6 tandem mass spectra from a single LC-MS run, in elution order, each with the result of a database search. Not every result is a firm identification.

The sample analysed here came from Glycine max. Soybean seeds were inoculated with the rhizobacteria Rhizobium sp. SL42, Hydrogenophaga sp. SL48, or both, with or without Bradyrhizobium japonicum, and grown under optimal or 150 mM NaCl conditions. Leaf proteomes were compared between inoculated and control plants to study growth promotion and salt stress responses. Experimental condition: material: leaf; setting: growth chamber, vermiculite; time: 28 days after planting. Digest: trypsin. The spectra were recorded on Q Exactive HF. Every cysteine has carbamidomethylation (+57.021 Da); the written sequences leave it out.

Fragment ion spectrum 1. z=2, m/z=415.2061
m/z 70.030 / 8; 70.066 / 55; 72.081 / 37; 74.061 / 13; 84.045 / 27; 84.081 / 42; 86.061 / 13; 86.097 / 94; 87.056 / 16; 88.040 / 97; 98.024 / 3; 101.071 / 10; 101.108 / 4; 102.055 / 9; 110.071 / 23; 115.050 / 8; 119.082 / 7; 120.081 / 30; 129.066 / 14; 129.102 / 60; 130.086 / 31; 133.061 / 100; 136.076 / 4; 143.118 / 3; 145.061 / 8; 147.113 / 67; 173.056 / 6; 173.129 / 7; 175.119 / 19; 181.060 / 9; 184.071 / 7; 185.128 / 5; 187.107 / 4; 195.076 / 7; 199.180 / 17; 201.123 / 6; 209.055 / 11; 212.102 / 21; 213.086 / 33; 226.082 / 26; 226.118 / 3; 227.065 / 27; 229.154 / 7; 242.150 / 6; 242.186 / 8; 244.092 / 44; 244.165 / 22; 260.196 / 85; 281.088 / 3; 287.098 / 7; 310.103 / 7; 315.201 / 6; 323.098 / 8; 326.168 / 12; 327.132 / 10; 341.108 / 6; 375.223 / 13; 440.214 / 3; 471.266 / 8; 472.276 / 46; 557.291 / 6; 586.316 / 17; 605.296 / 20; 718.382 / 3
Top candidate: DQNPDIK (confidence 85%); other (confidence 15%)
Calculated monoisotopic mass: 828.3977 Da | Explained intensity: 64% | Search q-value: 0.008 | Observed mass: 828.398 Da
What each peak is: 147.113 -> y1, 260.196 -> y2, 375.223 -> y3, 472.276 -> y4, 586.316 -> y5, 244.092 -> b2, 129.102 -> y1-H2O, 130.086 -> y1-NH3, 242.186 -> y2-H2O, 226.082 -> b2-H2O, 227.065 -> b2-NH3, 341.108 -> b3-NH3, 88.040 -> a1, 212.102 -> int. NP, 213.086 -> int. PD, 326.168 -> int. PDI, 327.132 -> int. NPD, 440.214 -> int. NPDI, 70.066 -> imm. P, 84.045 -> imm. Q-NH3, 84.081 -> imm. K-NH3, 86.097 -> imm. L/I, 87.056 -> imm. N, 101.071 -> imm. Q, 101.108 -> imm. K

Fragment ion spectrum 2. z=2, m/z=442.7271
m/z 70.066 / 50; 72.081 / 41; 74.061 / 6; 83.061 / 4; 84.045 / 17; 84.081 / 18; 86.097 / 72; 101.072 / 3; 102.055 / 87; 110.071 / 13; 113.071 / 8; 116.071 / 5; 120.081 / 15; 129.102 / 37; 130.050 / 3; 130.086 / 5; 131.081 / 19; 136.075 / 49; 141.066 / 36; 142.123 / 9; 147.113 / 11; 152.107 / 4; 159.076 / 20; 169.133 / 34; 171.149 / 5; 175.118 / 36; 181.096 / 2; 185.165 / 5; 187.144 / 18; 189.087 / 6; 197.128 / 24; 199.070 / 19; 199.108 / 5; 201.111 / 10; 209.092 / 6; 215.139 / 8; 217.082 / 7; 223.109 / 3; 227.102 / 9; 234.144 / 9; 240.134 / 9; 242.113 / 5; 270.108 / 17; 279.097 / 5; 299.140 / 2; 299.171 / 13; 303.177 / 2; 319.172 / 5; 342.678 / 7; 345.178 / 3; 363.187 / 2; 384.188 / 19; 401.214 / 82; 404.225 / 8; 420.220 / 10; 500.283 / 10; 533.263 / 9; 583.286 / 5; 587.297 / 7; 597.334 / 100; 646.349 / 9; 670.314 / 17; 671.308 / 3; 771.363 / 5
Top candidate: LTSYTSGR (confidence 90%)
Calculated monoisotopic mass: 883.4399 Da | Explained intensity: 23% | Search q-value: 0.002 | Observed mass: 883.440 Da
What each peak is: 175.118 -> y1, 319.172 -> y3, 420.220 -> y4, 583.286 -> y5, 670.314 -> y6, 771.363 -> y7, 215.139 -> b2, 197.128 -> b2-H2O, 187.144 -> a2, 74.061 -> imm. T, 86.097 -> imm. L/I, 136.075 -> imm. Y

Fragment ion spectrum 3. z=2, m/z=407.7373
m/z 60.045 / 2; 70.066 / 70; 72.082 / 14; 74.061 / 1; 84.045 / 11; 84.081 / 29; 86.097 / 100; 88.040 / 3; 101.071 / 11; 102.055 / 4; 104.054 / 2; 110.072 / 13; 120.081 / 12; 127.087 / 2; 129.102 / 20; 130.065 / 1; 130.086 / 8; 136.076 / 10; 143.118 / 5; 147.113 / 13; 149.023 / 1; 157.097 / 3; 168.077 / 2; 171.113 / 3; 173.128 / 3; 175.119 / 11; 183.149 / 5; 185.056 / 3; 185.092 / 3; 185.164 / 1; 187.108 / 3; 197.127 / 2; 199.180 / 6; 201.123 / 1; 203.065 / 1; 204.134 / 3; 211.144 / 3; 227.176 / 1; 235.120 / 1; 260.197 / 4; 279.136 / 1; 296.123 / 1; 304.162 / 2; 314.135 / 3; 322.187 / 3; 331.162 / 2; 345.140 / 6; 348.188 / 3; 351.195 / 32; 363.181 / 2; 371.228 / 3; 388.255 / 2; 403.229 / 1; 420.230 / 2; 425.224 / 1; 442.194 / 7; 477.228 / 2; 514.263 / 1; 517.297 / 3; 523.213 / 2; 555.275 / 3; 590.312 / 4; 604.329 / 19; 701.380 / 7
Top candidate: LPSEQLK (confidence 95%)
Calculated monoisotopic mass: 813.4596 Da | Explained intensity: 74% | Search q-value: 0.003 | Observed mass: 813.460 Da
What each peak is: 147.113 -> y1, 260.197 -> y2, 388.255 -> y3, 517.297 -> y4, 604.329 -> y5, 701.380 -> y6, 351.195 -> y6^2+, 211.144 -> b2, 555.275 -> b5, 129.102 -> y1-H2O, 130.086 -> y1-NH3, 371.228 -> y3-NH3, 183.149 -> a2, 157.097 -> int. PS-CO, 185.092 -> int. PS, 296.123 -> int. PSE-H2O, 314.135 -> int. PSE, 345.140 -> int. SEQ, 442.194 -> int. PSEQ, 60.045 -> imm. S, 70.066 -> imm. P, 84.045 -> imm. E-H2O, 84.081 -> imm. K-NH3, 86.097 -> imm. L/I, 101.071 -> imm. Q, 102.055 -> imm. E

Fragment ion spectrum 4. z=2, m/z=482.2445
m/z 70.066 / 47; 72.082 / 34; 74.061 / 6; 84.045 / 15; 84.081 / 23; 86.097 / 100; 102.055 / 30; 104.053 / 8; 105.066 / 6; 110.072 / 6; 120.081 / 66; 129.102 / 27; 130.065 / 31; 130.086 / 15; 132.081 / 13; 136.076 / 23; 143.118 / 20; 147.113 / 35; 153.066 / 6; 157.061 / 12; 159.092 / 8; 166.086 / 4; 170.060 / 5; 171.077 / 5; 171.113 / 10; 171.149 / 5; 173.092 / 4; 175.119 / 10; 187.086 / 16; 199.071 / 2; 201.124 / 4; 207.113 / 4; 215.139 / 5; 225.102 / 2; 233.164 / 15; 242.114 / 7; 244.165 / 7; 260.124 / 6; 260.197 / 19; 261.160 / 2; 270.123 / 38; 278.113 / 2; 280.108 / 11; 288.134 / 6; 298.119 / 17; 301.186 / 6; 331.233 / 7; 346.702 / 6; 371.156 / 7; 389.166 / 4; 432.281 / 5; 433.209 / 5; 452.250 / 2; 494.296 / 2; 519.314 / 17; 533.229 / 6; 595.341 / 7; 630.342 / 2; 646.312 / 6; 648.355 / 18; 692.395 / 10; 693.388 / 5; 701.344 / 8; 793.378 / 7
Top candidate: EWESTALK (confidence 98%)
Calculated monoisotopic mass: 962.4709 Da | Explained intensity: 42% | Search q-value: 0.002 | Observed mass: 962.474 Da
What each peak is: 147.113 -> y1, 260.197 -> y2, 331.233 -> y3, 432.281 -> y4, 519.314 -> y5, 648.355 -> y6, 129.102 -> y1-H2O, 130.086 -> y1-NH3, 630.342 -> y6-H2O, 298.119 -> b2-H2O, 102.055 -> a1, 288.134 -> a2, 242.114 -> int. STA-H2O, 260.124 -> int. STA, 389.166 -> int. ESTA, 74.061 -> imm. T, 84.045 -> imm. E-H2O, 84.081 -> imm. K-NH3, 86.097 -> imm. L/I, 159.092 -> imm. W

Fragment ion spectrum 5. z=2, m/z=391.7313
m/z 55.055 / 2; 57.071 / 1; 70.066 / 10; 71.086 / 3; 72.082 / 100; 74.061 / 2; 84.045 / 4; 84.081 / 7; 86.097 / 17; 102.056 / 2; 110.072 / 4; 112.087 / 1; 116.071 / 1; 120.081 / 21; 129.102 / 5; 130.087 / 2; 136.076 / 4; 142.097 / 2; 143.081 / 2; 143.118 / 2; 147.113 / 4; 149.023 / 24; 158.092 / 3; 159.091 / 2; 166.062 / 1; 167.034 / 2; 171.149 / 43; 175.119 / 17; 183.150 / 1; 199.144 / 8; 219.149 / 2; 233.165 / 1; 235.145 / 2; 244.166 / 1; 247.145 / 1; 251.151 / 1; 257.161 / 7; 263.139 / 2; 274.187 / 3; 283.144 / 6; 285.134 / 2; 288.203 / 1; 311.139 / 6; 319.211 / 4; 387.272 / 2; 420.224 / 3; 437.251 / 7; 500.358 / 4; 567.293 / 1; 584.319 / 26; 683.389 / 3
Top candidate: VVDHKGK (confidence 40%); other (confidence 60%)
Observed mass: 781.448 Da
What each peak is: 147.113 -> y1, 235.145 -> y4^2+, 584.319 -> y5, 683.389 -> y6, 199.144 -> b2, 129.102 -> y1-H2O, 130.087 -> y1-NH3, 567.293 -> y5-NH3, 171.149 -> a2, 72.082 -> imm. V, 84.081 -> imm. K-NH3, 110.072 -> imm. H

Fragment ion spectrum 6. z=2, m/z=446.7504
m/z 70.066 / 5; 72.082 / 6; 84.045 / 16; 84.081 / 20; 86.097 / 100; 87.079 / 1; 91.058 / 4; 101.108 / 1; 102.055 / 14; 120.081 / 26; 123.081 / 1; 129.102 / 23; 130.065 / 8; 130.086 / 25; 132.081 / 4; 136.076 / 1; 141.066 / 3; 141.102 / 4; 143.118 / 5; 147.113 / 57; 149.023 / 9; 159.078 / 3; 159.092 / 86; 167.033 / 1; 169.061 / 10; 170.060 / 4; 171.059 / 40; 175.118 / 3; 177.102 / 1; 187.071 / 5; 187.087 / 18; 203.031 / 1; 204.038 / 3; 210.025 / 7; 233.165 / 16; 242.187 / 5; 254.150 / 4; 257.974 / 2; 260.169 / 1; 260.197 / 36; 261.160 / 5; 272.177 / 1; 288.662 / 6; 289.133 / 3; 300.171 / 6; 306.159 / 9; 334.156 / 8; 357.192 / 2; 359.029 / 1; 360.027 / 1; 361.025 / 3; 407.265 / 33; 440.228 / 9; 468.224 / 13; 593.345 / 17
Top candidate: EGLWFLK (confidence 85%); other (confidence 15%)
Calculated monoisotopic mass: 891.4854 Da | Explained intensity: 78% | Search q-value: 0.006 | Observed mass: 891.486 Da
What each peak is: 147.113 -> y1, 260.197 -> y2, 407.265 -> y3, 593.345 -> y4, 187.071 -> b2, 129.102 -> y1-H2O, 130.086 -> y1-NH3, 242.187 -> y2-H2O, 288.662 -> y4-NH3^2+, 169.061 -> b2-H2O, 468.224 -> b4-H2O, 102.055 -> a1, 159.078 -> a2, 233.165 -> int. FL-CO, 261.160 -> int. FL, 272.177 -> int. LW-CO, 300.171 -> int. LW, 306.159 -> int. WF-CO, 334.156 -> int. WF, 357.192 -> int. GLW, 84.045 -> imm. E-H2O, 84.081 -> imm. K-NH3, 86.097 -> imm. L/I, 101.108 -> imm. K, 120.081 -> imm. F, 159.092 -> imm. W